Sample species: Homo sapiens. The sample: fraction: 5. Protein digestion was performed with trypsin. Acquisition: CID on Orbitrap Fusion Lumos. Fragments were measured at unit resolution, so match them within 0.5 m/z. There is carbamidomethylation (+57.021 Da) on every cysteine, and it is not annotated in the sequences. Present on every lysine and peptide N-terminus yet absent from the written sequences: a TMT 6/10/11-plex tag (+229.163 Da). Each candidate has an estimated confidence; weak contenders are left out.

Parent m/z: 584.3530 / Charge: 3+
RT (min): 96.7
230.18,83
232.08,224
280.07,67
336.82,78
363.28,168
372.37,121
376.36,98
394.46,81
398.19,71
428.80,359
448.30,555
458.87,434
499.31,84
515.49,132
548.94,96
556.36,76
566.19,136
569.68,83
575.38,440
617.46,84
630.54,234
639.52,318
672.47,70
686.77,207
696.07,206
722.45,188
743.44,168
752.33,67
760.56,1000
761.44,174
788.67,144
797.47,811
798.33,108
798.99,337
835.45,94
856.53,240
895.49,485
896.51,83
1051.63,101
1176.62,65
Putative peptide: KISELFTLEGR
Posterior probability: 99%
Lower-ranked matches: -
Mods: only the fixed ones
Chemical formula: C74[13C]8H137N17[15N]2O22
Monoisotopic mass: 1750.0395 Da
Intensity explained: 43%
Bond coverage: 8 of 10
Taxon: Homo sapiens
Residues the ladder does not order: K1-I2, G10-R11
Marked peaks: 232.08: y(2)+, 575.38: y(5)+, 722.45: y(6)+, 835.45: y(7)+, 1051.63: y(9)+, 394.46: b(3)++, 458.87: b(4)++, 515.49: b(5)++, 1176.62: b(6)+, 639.52: b(7)++, 696.07: b(8)++, 760.56: b(9)++, 630.54: b(7)-H2O++, 752.33: b(9)-NH3++, 672.47: a(2)+